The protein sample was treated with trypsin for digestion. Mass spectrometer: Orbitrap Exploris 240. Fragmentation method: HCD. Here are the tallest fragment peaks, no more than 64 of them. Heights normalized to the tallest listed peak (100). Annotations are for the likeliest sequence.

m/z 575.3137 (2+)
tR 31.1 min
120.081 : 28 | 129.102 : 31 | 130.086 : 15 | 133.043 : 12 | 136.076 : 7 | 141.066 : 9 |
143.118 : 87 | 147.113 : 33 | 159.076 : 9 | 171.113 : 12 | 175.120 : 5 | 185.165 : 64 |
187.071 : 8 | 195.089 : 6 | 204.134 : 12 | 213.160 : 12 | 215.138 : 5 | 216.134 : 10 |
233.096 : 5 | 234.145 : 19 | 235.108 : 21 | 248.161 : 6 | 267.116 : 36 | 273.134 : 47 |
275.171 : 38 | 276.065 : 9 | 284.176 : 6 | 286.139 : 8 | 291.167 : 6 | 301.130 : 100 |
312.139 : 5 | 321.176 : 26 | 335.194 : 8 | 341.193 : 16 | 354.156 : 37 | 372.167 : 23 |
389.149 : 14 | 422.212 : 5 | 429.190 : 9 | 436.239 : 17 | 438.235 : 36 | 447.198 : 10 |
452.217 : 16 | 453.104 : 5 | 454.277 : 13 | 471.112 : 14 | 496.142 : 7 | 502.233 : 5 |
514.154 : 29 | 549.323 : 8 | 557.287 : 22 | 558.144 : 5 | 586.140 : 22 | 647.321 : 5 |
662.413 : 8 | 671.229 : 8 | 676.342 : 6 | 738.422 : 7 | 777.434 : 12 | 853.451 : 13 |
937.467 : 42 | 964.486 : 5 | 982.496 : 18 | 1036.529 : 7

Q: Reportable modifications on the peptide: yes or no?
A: Yes, modified as follows: carbamidomethylation on C3.

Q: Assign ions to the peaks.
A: y1 (147.113), y2 (248.161), y3 (335.194), y4 (436.239), y5 (549.323), y6 (662.413), y7 (777.434), y8 (937.467), y9 (1036.529), b2 (213.160), y1-18 (129.102), y1-17 (130.086), a2 (185.165), C[+57.0215]DL internal (389.149), C[+57.0215]DLI internal (502.233), immonium C(cam) (133.043)

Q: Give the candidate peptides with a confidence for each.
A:
#1 LVC[+57.0215]DLITSTK [secure, 99%]